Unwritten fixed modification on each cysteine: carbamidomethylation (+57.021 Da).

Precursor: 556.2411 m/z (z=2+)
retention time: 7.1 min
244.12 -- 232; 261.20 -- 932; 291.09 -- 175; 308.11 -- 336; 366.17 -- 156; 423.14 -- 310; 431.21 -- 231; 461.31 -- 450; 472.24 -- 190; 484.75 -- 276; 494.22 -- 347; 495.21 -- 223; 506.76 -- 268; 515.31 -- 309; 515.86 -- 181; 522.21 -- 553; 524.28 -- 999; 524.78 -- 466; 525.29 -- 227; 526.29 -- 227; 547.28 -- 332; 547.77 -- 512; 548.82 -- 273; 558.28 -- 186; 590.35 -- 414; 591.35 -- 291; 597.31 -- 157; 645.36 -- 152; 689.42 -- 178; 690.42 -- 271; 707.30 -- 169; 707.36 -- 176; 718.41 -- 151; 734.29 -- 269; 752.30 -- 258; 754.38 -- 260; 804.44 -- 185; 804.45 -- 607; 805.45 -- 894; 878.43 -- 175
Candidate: CM(+15.99)DVETVNK, probability 0.99
Modifications: oxidation on M2 | Theoretical neutral mass: 1110.4685 Da | Error: -0.8 ppm | Intensity explained: 37%
Identified fragments:
| m/z | ion |
|---|---|
| 244.12 | y_2-NH3 |
| 261.20 | y_2 |
| 308.11 | b_2 |
| 423.14 | b_3 |
| 461.31 | y_4 |
| 522.21 | b_4 |
| 547.28 | precursor-H2O^2+ |
| 590.35 | y_5 |
| 689.42 | y_6 |
| 734.29 | b_6-H2O |
| 752.30 | b_6 |
| 804.45 | y_7 |

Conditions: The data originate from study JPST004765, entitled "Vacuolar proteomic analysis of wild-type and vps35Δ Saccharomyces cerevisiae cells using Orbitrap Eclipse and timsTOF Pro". Sample species: Saccharomyces cerevisiae. Experimental condition: strain: BY4741; material: isolated vacuoles; genotype: wild type; time: stationary phase. Enzyme used for proteolysis: trypsin. Fragment tolerance: 0.5 m/z.